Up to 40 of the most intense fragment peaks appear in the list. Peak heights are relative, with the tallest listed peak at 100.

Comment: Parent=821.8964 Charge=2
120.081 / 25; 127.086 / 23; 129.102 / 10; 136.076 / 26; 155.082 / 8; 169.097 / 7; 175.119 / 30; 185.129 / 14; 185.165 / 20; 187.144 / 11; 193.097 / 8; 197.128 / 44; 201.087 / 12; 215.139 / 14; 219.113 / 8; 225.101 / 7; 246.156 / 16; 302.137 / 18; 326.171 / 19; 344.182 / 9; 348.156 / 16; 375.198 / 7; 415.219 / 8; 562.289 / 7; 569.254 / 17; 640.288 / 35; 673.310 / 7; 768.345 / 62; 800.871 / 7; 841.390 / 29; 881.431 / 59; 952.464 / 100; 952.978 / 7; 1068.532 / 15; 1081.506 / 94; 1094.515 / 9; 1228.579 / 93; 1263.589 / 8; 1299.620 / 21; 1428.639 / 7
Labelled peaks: 952.464: y8 | 1081.506: y9 | 1228.579: y10 | 768.345: y6 | 881.431: y7 | 197.128: b2-18 | 640.288: y5 | 175.119: y1 | 136.076: Imm-Y | 120.081: Imm-F | 1299.620: y11 | 326.171: b3-18 | 302.137: int TEA | 569.254: y4 | 246.156: y2 | 348.156: int EAF | 185.129: int AL | 215.139: b2 | 201.087: int EA | 187.144: a2 | 344.182: b3 | 219.113: int AF | 415.219: b4 | 562.289: b5
Sequence: LTEAFEALQAC(cam)YAR [secure, 99%]
Monoisotopic mass: 1641.7821 Da | Precursor mass error: -2.3 ppm | Backbone bonds with an ion: 11 of 13 | Observed mass: 1641.778 Da | Order not fixed by the main ion series: L1-T2, C11-Y12

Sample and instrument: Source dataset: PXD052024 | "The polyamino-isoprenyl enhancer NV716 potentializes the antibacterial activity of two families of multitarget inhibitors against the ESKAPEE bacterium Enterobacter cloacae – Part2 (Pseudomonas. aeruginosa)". Sampled organism(s): Pseudomonas aeruginosa BWHPSA046. The sample: strain: PAO1; material: total cell lysate; extract: streptavidin enrichment of desthiobiotin-clicked proteins. Digestion of the proteins employed trypsin. The peptides were measured on Q Exactive Plus. Processing: isotope clusters collapsed and converted to charge 1; other peaks left as measured.